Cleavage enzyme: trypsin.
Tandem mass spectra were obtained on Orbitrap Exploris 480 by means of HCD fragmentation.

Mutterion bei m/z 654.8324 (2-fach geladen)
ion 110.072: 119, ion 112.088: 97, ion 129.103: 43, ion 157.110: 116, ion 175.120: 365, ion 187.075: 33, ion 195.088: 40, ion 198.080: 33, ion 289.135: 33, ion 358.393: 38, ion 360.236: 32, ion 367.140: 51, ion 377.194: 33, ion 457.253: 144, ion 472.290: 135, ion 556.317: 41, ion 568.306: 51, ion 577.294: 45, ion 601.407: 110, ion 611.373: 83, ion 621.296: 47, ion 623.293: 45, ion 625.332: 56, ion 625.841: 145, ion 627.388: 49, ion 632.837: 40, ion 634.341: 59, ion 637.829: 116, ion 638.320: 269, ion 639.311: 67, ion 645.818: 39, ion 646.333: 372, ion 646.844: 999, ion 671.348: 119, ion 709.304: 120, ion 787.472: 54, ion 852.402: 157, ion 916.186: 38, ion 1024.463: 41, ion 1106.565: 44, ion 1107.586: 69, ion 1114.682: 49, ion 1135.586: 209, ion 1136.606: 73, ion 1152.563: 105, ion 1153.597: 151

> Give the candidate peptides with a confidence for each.
1. RKGDVDNAFMR - confident, 99%

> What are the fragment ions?
175.120 is y(1); 638.320 is y(5); 852.402 is y(7); 457.253 is b(4); 671.348 is b(6); 157.110 is y(1)-H2O; 1152.563 is y(10); 112.088 is Imm-R-NH3; 1024.463 is y(9); 556.317 is b(5); 645.818 is prec-H2O 2+; 289.135 is y(2)-NH3
Further peaks fit a co-eluting peptide: HGGDRADLTIVR (2+, m/z 655.36): 195.088 is b(2); 367.140 is b(4); 601.407 is y(5); 709.304 is b(7); 787.472 is y(7); 1135.586 is b(11)